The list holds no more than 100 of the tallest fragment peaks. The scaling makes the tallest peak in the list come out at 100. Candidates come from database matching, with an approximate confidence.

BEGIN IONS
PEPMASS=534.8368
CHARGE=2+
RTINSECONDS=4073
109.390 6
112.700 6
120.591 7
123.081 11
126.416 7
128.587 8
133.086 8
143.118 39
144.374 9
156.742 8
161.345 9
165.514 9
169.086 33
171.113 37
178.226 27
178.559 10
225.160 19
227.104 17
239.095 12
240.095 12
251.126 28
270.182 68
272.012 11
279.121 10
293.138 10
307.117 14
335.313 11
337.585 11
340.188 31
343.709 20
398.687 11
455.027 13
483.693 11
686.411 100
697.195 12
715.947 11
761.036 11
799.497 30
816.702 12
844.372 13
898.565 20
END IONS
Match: GLVLPELISK (90%)
Modifications: none; Molecular formula: C50H89N11O14; Monoisotopic mass: 1067.6590 Da; Precursor mass error: +0.0 ppm; Matched intensity: 48%; Backbone bonds with an ion: 3 of 9; Protein's organism: Plasmodium berghei; Observed mass: 1067.659 Da; Residues whose order the peaks leave open: G1-L2, P5-K10
Peaks accounted for:
686.411  y_6
343.709  y_6^2
799.497  y_7
898.565  y_8
171.113  b_2
270.182  b_3
143.118  a_2
227.104  internal-PE
340.188  internal-LPE

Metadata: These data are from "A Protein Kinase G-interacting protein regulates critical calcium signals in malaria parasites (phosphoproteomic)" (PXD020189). Sample from Plasmodium berghei ANKA. Sample conditions: strain: ANKA. Proteolytic enzyme: trypsin. Acquisition was done on Orbitrap Fusion Lumos.